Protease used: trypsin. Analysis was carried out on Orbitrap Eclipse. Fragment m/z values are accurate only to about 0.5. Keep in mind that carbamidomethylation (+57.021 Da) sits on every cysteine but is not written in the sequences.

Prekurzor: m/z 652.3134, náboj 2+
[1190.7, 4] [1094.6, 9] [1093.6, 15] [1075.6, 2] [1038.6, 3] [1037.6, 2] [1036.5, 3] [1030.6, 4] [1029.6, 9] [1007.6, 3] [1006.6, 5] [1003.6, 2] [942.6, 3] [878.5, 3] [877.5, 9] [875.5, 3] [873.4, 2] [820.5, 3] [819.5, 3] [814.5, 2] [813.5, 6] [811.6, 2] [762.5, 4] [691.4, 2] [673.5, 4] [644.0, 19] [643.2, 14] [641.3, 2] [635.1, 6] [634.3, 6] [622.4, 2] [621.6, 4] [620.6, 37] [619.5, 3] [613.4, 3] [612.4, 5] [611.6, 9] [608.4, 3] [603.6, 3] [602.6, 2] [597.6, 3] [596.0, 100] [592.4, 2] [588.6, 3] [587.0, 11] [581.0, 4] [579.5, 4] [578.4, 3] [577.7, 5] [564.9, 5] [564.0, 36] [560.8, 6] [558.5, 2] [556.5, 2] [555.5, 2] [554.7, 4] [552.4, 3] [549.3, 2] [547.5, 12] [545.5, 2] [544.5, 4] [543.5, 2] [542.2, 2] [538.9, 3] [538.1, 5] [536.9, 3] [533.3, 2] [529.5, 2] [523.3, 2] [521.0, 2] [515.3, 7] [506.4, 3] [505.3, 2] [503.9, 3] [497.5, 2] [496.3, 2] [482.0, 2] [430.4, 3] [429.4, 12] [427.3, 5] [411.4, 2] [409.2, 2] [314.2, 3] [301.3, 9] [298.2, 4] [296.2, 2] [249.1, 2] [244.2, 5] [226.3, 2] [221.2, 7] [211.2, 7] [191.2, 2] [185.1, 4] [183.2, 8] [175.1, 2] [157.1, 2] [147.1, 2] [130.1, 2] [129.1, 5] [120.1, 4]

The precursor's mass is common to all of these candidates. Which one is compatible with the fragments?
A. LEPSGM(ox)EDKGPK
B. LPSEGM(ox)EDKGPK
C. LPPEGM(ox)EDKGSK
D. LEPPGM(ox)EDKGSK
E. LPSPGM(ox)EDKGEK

Answer: B, LPSEGM(ox)EDKGPK.

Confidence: 0.99
Ion assignments:
ion	m/z
y11^2+	596.0
y10	1093.6
precursor-H2O^2+	643.2
y4	429.4
y10^2+	547.5
y11-H2O^2+	587.0
y3	301.3
y8	877.5
y10 isotope	1094.6
a2	183.2
b2	211.2
y2	244.2
b4	427.3
y9	1006.6
b3	298.2
y6	673.5
y11	1190.7
y5	544.5
y4 isotope	430.4
b8	875.5
y8 isotope	878.5
y7	820.5
y9 isotope	1007.6
y2-H2O	226.3
y1	147.1
b9	1003.6
y10-H2O	1075.6